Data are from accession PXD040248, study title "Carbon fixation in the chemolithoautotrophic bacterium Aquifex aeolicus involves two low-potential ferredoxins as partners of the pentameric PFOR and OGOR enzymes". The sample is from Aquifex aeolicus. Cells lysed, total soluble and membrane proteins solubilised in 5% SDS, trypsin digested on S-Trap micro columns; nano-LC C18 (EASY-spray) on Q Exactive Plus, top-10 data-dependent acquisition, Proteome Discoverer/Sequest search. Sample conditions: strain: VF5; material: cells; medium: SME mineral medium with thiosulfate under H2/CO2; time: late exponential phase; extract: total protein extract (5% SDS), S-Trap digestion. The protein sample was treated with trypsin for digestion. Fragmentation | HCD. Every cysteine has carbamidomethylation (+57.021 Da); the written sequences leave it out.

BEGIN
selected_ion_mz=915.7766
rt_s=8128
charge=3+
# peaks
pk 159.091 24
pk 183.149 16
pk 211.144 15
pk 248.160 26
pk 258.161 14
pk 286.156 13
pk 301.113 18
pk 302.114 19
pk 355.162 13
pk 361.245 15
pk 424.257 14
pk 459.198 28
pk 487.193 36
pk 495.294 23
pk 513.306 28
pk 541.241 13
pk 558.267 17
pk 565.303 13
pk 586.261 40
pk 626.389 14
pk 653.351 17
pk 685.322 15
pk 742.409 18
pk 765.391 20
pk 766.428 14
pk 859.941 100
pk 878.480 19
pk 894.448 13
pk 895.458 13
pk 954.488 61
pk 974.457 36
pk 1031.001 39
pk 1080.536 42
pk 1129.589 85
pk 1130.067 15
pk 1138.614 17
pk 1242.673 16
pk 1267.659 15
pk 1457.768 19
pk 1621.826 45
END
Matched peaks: y9 1129.59, y19^2+ 1080.54, b6 586.26, y18^2+ 1031.00, b5 487.19, y17^2+ 974.46, a5 459.20, y2 248.16, imm. W 159.09, int(DW) 302.11, y13 1457.77, b4 301.11, y5 653.35, a6 558.27, y10 1242.67, int(LP-28) 183.15, b7 685.32, y3 361.25, int(LP) 211.14, y20^2+ 1130.07, y6 766.43, int(WV-28) 258.16, int(WV) 286.16, y16^2+ 894.45, y9^2+ 565.30
Sequence: GGADWVVLCDTNGGTLPHEIYEITK [secure]
Molecular formula: C121H185N31O40S
Precursor mass error: -1.3 ppm
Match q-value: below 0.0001
From protein: (R)-citramalate synthase (cimA, O66682)